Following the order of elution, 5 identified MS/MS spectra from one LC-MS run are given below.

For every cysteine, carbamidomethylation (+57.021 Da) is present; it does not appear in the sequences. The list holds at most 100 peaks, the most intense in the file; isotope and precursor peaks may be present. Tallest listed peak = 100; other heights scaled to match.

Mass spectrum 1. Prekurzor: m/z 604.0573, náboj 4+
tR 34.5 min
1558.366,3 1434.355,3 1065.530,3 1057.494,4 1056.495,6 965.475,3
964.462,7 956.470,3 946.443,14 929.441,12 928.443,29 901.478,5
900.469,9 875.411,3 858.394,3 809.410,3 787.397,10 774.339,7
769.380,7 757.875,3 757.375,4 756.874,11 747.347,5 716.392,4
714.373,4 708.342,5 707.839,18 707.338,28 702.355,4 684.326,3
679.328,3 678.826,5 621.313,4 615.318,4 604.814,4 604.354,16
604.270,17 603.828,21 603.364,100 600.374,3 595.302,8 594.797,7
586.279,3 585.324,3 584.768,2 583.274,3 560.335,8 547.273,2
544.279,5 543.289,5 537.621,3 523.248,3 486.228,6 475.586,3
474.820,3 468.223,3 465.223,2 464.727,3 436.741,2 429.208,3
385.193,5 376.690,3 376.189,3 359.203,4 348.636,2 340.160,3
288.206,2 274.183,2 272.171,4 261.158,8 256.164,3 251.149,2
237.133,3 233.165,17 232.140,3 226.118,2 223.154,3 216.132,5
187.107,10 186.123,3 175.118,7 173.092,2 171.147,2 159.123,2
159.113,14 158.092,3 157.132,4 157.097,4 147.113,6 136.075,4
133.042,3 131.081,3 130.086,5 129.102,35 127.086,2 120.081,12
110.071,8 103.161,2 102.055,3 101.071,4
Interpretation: SVSKPNSSIVGN(deam)GKQPESANAPSR as its M+1 isotope
Certainty: high
Lower-ranked matches: n/a
Chemical formula: C99H166N32O38
Bond coverage: 13 of 23
Matched peaks: 175.118: y(1) | 359.203: y(3) | 544.279: y(5) | 615.318: y(6) | 702.355: y(7) | 928.443: y(9) | 464.727: y(9)(2+) | 1056.495: y(10) | 621.313: y(12)(2+) | 678.826: y(13)(2+) | 707.338: y(14)(2+) | 756.874: y(15)(2+) | 187.107: b(2) | 787.397: b(8) | 900.469: b(9) | 158.092: y(1)-NH3 | 769.380: b(8)-H2O | 385.193: b(8)-H2O(2+) | 159.113: a(2) | 429.208: internal N(deam)GKQ | 101.071: Imm-Q | 102.055: Imm-E | 679.328: y(13)(2+) M+1 | 707.839: y(14)(2+) M+1 | 708.342: y(14)(2+) M+2 | 757.375: y(15)(2+) M+1 | 757.875: y(15)(2+) M+2 | 901.478: b(9) M+1 | 929.441: y(9) M+1 | 1057.494: y(10) M+1

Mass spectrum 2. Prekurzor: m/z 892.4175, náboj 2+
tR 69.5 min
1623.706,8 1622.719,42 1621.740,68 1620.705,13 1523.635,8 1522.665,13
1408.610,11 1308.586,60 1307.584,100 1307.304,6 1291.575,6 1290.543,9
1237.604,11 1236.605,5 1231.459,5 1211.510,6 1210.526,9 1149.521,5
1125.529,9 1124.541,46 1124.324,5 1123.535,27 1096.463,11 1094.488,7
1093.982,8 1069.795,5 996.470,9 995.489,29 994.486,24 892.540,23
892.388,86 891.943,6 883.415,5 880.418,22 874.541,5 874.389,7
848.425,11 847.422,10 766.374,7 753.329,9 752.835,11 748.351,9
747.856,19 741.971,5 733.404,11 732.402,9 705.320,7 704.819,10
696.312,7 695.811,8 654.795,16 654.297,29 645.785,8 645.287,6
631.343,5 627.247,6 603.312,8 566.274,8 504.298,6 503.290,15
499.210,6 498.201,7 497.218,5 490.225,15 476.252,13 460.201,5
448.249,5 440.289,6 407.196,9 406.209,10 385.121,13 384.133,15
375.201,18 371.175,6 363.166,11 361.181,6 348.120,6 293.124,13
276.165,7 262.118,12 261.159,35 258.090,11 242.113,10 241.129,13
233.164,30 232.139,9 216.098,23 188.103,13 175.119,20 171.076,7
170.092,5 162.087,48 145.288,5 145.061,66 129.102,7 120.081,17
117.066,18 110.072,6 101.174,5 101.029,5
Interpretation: IFNTPNTDNYIEEGR as its M+1 isotope
Certainty: very high
Lower-ranked matches: n/a
Chemical formula: C77H115N21O28
Bond coverage: 11 of 14
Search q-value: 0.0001
Matched peaks: 175.119: y(1) | 232.139: y(2) | 361.181: y(3) | 490.225: y(4) | 603.312: y(5) | 766.374: y(6) | 880.418: y(7) | 1210.526: y(10) | 1307.584: y(11) | 654.297: y(11)(2+) | 1408.610: y(12) | 704.819: y(12)(2+) | 1522.665: y(13) | 261.159: b(2) | 375.201: b(3) | 476.252: b(4) | 1290.543: y(11)-NH3 | 645.287: y(11)-H2O(2+) | 645.785: y(11)-NH3(2+) | 695.811: y(12)-H2O(2+) | 752.835: y(13)-H2O(2+) | 233.164: a(2) | 883.415: parent-NH3(2+) | 363.166: internal FNT | 120.081: Imm-F | 654.795: y(11)(2+) M+1 | 696.312: y(12)-H2O(2+) M+1 | 705.320: y(12)(2+) M+1 | 1308.586: y(11) M+1

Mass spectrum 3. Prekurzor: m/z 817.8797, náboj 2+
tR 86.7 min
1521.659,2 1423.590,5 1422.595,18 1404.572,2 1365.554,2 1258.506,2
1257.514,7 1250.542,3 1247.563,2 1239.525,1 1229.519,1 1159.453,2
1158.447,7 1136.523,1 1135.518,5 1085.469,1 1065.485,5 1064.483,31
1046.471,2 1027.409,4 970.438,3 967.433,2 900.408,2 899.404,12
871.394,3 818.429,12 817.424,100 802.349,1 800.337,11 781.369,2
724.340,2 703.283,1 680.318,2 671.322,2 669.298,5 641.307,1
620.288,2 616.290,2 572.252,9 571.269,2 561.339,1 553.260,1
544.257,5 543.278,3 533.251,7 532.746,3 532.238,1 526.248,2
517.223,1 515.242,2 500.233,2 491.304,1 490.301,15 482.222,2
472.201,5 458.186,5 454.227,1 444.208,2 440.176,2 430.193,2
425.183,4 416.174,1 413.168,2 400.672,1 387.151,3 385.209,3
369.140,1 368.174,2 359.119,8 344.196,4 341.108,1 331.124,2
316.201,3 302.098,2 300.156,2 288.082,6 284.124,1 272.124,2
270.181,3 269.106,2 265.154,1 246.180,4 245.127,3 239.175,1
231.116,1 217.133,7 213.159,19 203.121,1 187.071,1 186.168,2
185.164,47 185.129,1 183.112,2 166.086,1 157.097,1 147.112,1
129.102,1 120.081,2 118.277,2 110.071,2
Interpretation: IVGDDAPGETFHMVF
Certainty: very high
Lower-ranked matches: n/a
Chemical formula: C74H107N17O23S
Mass error: +0.1 ppm
Bond coverage: 13 of 14
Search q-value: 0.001
Species: Marchantia polymorpha
Cleavage: one end was not made by the enzyme
Matched peaks: 166.086: y(1) | 265.154: y(2) | 533.251: y(4) | 680.318: y(5) | 781.369: y(6) | 967.433: y(8) | 1064.483: y(9) | 532.746: y(9)(2+) | 1135.518: y(10) | 1250.542: y(11) | 1422.595: y(13) | 1521.659: y(14) | 213.159: b(2) | 270.181: b(3) | 385.209: b(4) | 500.233: b(5) | 571.269: b(6) | 620.288: b(12)(2+) | 515.242: y(4)-H2O | 1046.471: y(9)-H2O | 1404.572: y(13)-H2O | 482.222: b(5)-H2O | 553.260: b(6)-H2O | 185.164: a(2) | 543.278: a(6) | 129.102: internal VG-CO | 157.097: internal VG | 187.071: internal DA | 203.121: internal MV-CO | 231.116: internal MV | 269.106: internal HM | 272.124: internal VGD | 284.124: internal DAP | 288.082: internal GDD | 302.098: internal DDA | 359.119: internal GDDA | 368.174: internal HMV | 387.151: internal VGDD | 416.174: internal FHM | 517.223: internal TFHM | 532.238: internal PGETF | 669.298: internal PGETFH | 110.071: Imm-H | 120.081: Imm-F | 186.168: a(2) M+1 | 1065.485: y(9) M+1 | 1136.523: y(10) M+1 | 1423.590: y(13) M+1

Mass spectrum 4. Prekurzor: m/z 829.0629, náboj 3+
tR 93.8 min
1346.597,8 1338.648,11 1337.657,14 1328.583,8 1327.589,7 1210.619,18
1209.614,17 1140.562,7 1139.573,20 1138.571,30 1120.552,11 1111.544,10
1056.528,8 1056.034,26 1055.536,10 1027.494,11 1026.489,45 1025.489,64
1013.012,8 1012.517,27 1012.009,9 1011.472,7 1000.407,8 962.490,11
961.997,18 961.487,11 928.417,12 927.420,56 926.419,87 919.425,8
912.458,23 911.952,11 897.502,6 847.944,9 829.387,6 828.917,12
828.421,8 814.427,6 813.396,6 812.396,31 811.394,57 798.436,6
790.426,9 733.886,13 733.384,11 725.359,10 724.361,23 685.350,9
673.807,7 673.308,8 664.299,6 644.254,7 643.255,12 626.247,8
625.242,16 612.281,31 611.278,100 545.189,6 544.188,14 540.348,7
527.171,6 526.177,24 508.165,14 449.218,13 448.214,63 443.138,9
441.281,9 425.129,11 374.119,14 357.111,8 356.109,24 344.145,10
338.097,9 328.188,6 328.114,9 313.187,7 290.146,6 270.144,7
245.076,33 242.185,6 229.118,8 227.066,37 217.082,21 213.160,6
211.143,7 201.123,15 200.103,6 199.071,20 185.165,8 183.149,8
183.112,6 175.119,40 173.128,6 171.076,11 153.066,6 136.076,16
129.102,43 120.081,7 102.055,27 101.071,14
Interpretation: EDESTVEDLKQ(deam)ALVDSLYGTDR as its M+1 isotope
Certainty: high
Lower-ranked matches: EDESTVEDLKQALVDSLYGTDR as its M+2 isotope (very low)
The extra dalton could be deamidation or an isotope peak.
Chemical formula: C104H166N26O44
Bond coverage: 18 of 21
Species: Marchantia polymorpha
Matched peaks (top candidate): 175.119: y(1) | 290.146: y(2) | 448.214: y(4) | 611.278: y(5) | 724.361: y(6) | 811.394: y(7) | 926.419: y(8) | 1025.489: y(9) | 1138.571: y(10) | 1209.614: y(11) | 733.886: y(13)(2+) | 790.426: y(14)(2+) | 847.944: y(15)(2+) | 912.458: y(16)(2+) | 961.997: y(17)(2+) | 1012.517: y(18)(2+) | 1056.034: y(19)(2+) | 1120.552: y(20)(2+) | 245.076: b(2) | 374.119: b(3) | 1346.597: b(12) | 1111.544: y(20)-H2O(2+) | 227.066: b(2)-H2O | 356.109: b(3)-H2O | 443.138: b(4)-H2O | 544.188: b(5)-H2O | 643.255: b(6)-H2O | 1000.407: b(9)-H2O | 1328.583: b(12)-H2O | 102.055: a(1) | 217.082: a(2) | 173.128: internal TV-CO | 183.112: internal TV-H2O | 185.165: internal LV-CO | 201.123: internal TV | 213.160: internal LV | 229.118: internal VE | 242.185: internal LK | 328.188: internal LVD | 344.145: internal VED | 136.076: Imm-Y | 357.111: b(3)-H2O M+1 | 449.218: y(4) M+1 | 545.189: b(5)-H2O M+1 | 612.281: y(5) M+1 | 644.254: b(6)-H2O M+1 | 725.359: y(6) M+1 | 812.396: y(7) M+1 | 813.396: y(7) M+2 | 927.420: y(8) M+1 | 928.417: y(8) M+2 | 962.490: y(17)(2+) M+1 | 1013.012: y(18)(2+) M+1 | 1026.489: y(9) M+1 | 1027.494: y(9) M+2 | 1056.528: y(19)(2+) M+1 | 1139.573: y(10) M+1 | 1210.619: y(11) M+1

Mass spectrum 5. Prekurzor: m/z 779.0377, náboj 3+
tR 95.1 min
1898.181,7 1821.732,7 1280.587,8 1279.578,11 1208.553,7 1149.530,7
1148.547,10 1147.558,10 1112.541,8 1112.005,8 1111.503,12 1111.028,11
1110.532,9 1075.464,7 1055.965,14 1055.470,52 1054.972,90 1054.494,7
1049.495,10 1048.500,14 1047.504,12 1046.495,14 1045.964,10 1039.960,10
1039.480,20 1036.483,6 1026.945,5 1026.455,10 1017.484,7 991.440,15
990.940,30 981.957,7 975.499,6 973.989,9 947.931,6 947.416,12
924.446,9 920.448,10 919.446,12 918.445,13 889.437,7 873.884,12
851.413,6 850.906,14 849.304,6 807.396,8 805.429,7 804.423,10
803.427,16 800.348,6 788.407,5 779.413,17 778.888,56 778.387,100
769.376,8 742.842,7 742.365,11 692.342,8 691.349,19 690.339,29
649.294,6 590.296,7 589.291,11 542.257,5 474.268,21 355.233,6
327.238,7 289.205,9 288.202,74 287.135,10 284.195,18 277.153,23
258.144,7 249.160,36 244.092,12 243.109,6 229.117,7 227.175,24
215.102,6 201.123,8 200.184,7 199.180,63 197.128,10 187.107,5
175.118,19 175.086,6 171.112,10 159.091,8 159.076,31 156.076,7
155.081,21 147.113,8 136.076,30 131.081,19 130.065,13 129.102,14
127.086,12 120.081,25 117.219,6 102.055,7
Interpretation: LLGASFFDSDLTGADLTDADLR plus a sodium ion in place of a proton (+21.982 Da), site not determined
Certainty: high
Lower-ranked matches: n/a
Species: Marchantia polymorpha
Matched peaks: 175.118: y(1) | 288.202: y(2) | 474.268: y(4) | 589.291: y(5) | 690.339: y(6) | 803.427: y(7) | 918.445: y(8) | 1046.495: y(10) | 1147.558: y(11) | 742.842: y(14)(2+) | 800.348: y(15)(2+) | 873.884: y(16)(2+) | 947.416: y(17)(2+) | 990.940: y(18)(2+) | 1026.455: y(19)(2+) | 1054.972: y(20)(2+) | 1111.503: y(21)(2+) | 227.175: b(2) | 284.195: b(3) | 355.233: b(4) | 1075.464: b(10) | 1045.964: y(20)-H2O(2+) | 199.180: a(2) | 327.238: a(4) | 131.081: internal AS-CO | 159.076: internal AS | 171.112: internal LG | 201.123: internal DL-CO | 229.117: internal DL | 244.092: internal GAD | 120.081: Imm-F | 200.184: a(2) M+1 | 289.205: y(2) M+1 | 590.296: y(5) M+1 | 691.349: y(6) M+1 | 804.423: y(7) M+1 | 805.429: y(7) M+2 | 919.446: y(8) M+1 | 920.448: y(8) M+2 | 991.440: y(18)(2+) M+1 | 1047.504: y(10) M+1 | 1048.500: y(10) M+2 | 1049.495: y(10) M+3 | 1055.470: y(20)(2+) M+1 | 1055.965: y(20)(2+) M+2 | 1112.005: y(21)(2+) M+1

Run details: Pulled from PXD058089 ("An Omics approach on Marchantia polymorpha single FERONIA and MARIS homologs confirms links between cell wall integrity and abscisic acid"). The biological material was derived from Marchantia polymorpha. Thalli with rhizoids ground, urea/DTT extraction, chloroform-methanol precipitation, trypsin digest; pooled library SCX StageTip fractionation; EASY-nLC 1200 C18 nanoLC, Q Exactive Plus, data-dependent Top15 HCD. Sample details: run type: fraction series; material: thallus with rhizoids; pooled conditions: Tak-1, Tak-2, Mpfer-1, Mpmri-1; extract: strong cation exchange fractionation; fraction: SCX fraction 7. Proteins were digested with trypsin. Run on Q Exactive Plus, fragmented with HCD.